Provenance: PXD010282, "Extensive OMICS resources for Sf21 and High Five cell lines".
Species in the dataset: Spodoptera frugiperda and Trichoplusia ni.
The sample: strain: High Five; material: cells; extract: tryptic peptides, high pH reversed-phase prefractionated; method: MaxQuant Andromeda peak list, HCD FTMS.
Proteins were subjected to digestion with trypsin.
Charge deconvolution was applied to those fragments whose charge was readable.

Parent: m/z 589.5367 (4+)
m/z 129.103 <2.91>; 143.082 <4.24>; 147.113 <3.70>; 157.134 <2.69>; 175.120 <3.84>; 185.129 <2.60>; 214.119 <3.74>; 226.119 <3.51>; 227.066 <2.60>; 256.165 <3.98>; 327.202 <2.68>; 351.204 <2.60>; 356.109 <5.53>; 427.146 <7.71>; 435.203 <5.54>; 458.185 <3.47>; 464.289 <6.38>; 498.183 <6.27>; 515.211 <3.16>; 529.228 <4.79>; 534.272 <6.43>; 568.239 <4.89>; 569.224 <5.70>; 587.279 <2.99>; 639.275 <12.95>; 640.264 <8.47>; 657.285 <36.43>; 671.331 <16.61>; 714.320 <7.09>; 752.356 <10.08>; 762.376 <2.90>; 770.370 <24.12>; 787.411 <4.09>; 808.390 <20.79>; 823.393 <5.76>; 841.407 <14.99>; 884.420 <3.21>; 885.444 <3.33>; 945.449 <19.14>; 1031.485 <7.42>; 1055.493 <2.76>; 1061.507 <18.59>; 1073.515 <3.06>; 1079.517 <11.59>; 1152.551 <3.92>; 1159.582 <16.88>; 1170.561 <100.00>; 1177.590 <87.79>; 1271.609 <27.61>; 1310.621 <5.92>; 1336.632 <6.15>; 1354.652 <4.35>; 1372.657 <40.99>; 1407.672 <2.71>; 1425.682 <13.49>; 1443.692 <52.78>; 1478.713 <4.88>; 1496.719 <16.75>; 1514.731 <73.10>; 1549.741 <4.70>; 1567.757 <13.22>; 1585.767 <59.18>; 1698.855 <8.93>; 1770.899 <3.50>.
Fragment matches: y1 +R (175.120); y3 +ME (435.203); y4 +V (534.272); y5 +H (671.331); y6 +H (808.390); y7 +H (945.449); y8 +Q (1073.515); y9 +P (1170.561); y10 +T (1271.609); y11 +T (1372.657); y12 +A (1443.692); y13 +A (1514.731); y14 +A (1585.767); y15 +L (1698.855); y16++ +A (885.444); b5 (515.211); b7 +AA (657.285); b8 +L (770.370); b9 +A (841.407); y8-H2O (1055.493); y9-H2O (1152.551); y11-H2O (1354.652); y12-H2O (1425.682); y13-H2O (1496.719); y14-H2O (1567.757); b2-NH3 (227.066); b3-NH3 (356.109); b4-NH3 (427.146); b5-NH3 (498.183); b6-H2O (568.239); b6-NH3 (569.224); b7-H2O (639.275); b7-NH3 (640.264); b8-H2O (752.356); b9-H2O (823.393); AA internal (143.082); AL-CO internal (157.134); AL internal (185.129); AAA internal (214.119); PQ internal (226.119); AAL internal (256.165); AAAL internal (327.202)
Possible sequences:
#1 QDEAAAALAAATTPQHHHVMER (99%)
Modified residues: none
Formula: C98H155N33O33S
Calculated mass: 2354.1186 Da
Bond coverage: 16 of 21
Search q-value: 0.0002
From protein: Moesin/ezrin/radixin homolog 1 (LOC113501302, A0A7E5WBV4)
Protein positions: 467-488
Organism: Trichoplusia ni
Neutral mass: 2354.118 Da
Residues the ladder does not order: Q1-A5, M20-E21